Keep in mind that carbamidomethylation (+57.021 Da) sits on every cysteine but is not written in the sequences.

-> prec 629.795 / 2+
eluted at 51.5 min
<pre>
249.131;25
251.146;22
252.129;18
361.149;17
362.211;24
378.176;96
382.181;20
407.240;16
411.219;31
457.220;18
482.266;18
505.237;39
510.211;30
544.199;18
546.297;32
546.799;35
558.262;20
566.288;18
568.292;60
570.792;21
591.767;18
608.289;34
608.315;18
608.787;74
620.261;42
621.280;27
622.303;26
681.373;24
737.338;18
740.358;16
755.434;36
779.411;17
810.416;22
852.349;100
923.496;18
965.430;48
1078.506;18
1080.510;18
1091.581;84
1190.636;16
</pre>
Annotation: 378.176 y3, 622.303 y5, 737.338 y6, 852.349 y7, 965.430 y8, 1078.506 y9, 407.240 b3, 361.149 y3-NH3, 621.280 p-NH3²⁺
Candidate: (carb)-HILDDIMCAK
Reliability: high, 90%
Theoretical neutral mass: 1257.5846 Da; Intensity explained: 29%; Cleavages seen: 6 of 9

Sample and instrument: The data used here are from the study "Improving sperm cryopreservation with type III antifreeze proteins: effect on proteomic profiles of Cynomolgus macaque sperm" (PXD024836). Sample conditions: organism: Macaca fascicularis; material: sperm. The proteins underwent trypsin digestion. The instrument was timsTOF Pro.